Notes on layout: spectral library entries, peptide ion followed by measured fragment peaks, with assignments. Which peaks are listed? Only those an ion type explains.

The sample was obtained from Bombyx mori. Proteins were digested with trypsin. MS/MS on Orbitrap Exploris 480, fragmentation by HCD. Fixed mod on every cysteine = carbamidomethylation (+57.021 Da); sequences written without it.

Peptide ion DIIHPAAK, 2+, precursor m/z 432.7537
x=110.072; i=418; ion=imm(H)
x=129.103; i=207; ion=y1-H2O
x=130.087; i=147; ion=y1-NH3
x=141.103; i=75; ion=int PA-CO
x=147.114; i=174; ion=y1
x=169.098; i=77; ion=int PA
x=200.141; i=31; ion=y2-H2O
x=201.125; i=999; ion=a2
x=218.151; i=142; ion=y2
x=223.156; i=38; ion=int IH-CO
x=229.120; i=197; ion=b2
x=235.121; i=134; ion=int HP
x=240.136; i=102; ion=b4²⁺
x=251.152; i=141; ion=int IH
x=262.154; i=51; ion=y5²⁺
x=289.187; i=74; ion=y3
x=306.158; i=29; ion=int HPA
x=318.696; i=26; ion=y6²⁺
x=368.231; i=41; ion=y4-H2O
x=377.196; i=43; ion=int HPAA
x=386.242; i=711; ion=y4
x=419.241; i=27; ion=int IHPA
x=451.271; i=31; ion=a4
x=479.263; i=77; ion=b4
x=523.302; i=167; ion=y5
x=636.387; i=185; ion=y6
x=647.358; i=38; ion=b6
Probability: 99%

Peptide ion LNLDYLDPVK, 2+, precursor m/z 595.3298
x=129.103; i=342; ion=y1-H2O
x=130.087; i=204; ion=y1-NH3
x=136.077; i=394; ion=imm(Y)
x=147.114; i=454; ion=y1
x=169.135; i=224; ion=int PV-CO
x=197.130; i=174; ion=int PV
x=200.141; i=282; ion=a2
x=211.109; i=272; ion=b2-NH3
x=228.136; i=772; ion=b2
x=246.183; i=100; ion=y2
x=251.104; i=59; ion=int DY-CO
x=279.099; i=64; ion=int DY
x=312.159; i=52; ion=int DPV
x=324.190; i=49; ion=b3-NH3
x=343.162; i=49; ion=int NLD
x=343.237; i=999; ion=y3
x=392.186; i=119; ion=int LDY
x=439.223; i=66; ion=b4-NH3
x=458.264; i=239; ion=y4
x=507.211; i=55; ion=int DYLD
x=571.349; i=136; ion=y5
x=734.417; i=399; ion=y6
x=849.442; i=406; ion=y7
x=962.527; i=385; ion=y8
x=1059.539; i=55; ion=y9-NH3
x=1076.566; i=151; ion=y9
Probability: 99%